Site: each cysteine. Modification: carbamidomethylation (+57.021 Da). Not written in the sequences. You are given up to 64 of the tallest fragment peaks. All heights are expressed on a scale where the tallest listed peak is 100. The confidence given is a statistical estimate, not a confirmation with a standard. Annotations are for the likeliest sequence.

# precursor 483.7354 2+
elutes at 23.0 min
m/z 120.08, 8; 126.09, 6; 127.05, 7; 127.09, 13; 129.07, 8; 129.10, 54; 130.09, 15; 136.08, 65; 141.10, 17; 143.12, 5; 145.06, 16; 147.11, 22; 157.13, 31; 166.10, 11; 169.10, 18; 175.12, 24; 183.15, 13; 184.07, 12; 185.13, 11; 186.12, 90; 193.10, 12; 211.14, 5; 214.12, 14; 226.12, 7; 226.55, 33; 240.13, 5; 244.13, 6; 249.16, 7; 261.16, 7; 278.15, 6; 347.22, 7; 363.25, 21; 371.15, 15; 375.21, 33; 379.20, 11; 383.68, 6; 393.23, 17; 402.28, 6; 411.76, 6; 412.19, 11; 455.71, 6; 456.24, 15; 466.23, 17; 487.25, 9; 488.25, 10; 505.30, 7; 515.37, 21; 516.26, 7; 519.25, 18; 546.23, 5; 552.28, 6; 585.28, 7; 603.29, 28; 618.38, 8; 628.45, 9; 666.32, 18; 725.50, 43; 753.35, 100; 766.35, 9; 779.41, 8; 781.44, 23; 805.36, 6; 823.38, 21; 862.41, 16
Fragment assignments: 120.08 (F immonium), 175.12 (y1), 186.12 (a2), 214.12 (b2), 519.25 (y4), 666.32 (y5), 753.35 (y6)
Possible sequences: {"NVSFSQER": "95%"}
Modifications: none
Chemical formula: C40H63N13O15
Monoisotopic mass: 965.4567 Da
Error: -0.4 ppm
Share of listed intensity explained: 25%
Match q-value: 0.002
Organism: Fervidobacterium changbaicum
Observed mass: 965.456 Da
Peptide ends: one end was not made by the enzyme

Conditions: The sample was taken from Fervidobacterium changbaicum. Recorded for this sample: strain: CBS-1; genome: CP026721. Proteins were cut into peptides with trypsin. For these measurements the instrument was Orbitrap Exploris 480.